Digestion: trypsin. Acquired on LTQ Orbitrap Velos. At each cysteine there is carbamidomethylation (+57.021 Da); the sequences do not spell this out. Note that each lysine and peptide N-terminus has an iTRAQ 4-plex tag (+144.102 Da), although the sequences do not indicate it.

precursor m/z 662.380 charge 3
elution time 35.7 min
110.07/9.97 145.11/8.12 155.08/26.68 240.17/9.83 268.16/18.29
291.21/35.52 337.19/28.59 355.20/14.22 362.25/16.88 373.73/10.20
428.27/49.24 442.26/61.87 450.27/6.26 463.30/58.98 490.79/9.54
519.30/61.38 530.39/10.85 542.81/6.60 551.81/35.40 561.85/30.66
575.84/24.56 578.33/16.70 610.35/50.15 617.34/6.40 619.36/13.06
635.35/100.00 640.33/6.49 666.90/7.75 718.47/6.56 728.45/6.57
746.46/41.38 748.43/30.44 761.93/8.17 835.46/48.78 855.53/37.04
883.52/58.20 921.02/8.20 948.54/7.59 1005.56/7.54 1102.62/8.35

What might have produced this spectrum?
  IKSEHPGLSIGDTAK: secure

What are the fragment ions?
immonium H = 110.07, whole tag = 145.11, int PG = 155.08, int PGL = 268.16, y(1) = 291.21, int PGLS = 355.20, y(2) = 362.25, b(4) 2+ = 373.73, b(5) 2+ = 442.26, y(3) = 463.30, b(6) 2+ = 490.79, b(7) 2+ = 519.30, b(2) = 530.39, y(10)-H2O 2+ = 542.81, y(10) 2+ = 551.81, b(8) 2+ = 575.84, y(4) = 578.33, b(9)-H2O 2+ = 610.35, b(9) 2+ = 619.36, y(5) = 635.35, b(10)-H2O 2+ = 666.90, a(4) = 718.47, b(4)-H2O = 728.45, b(4) = 746.46, y(6) = 748.43, b(12) 2+ = 761.93, y(7) = 835.46, a(5) = 855.53, b(5) = 883.52, y(8) = 948.54, y(9) = 1005.56, y(10) = 1102.62